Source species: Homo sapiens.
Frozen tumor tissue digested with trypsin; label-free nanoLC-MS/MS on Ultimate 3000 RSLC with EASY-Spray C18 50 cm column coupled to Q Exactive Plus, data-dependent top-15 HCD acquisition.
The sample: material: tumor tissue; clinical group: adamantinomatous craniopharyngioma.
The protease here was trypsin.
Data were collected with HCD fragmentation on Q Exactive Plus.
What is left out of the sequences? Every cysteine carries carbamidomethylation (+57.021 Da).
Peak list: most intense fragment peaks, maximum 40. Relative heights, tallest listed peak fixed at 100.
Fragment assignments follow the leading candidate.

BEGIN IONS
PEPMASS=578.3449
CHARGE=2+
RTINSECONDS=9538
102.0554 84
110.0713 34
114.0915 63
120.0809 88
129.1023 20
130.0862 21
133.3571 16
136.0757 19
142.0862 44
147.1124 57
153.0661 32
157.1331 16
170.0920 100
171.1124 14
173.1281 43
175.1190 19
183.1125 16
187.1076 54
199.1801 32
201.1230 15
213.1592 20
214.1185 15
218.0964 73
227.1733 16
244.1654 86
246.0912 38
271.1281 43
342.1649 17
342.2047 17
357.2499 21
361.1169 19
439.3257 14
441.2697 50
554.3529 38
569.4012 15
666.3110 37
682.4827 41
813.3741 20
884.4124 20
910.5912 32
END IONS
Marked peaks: 147.1124 -> y1 | 244.1654 -> y2 | 357.2499 -> y3 | 569.4012 -> y5 | 682.4827 -> y6 | 910.5912 -> y8 | 246.0912 -> b2 | 361.1169 -> b3 | 129.1023 -> y1-18 | 130.0862 -> y1-17 | 218.0964 -> a2 | 342.2047 -> int(DII) | 439.3257 -> int(IIVL) | 441.2697 -> int(DIIV)
Likeliest peptide: NMDIIVLLPK 99%
Modifications: none
Chemical formula: C53H94N12O14S
Monoisotopic mass: 1154.6733 Da
Precursor error: +1.7 ppm
Share of listed intensity explained: 36%
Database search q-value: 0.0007
Source protein: Threonine synthase-like 2 (THNSL2, Q86YJ6)
Order not fixed by the main ion series: N1-M2, V6-L7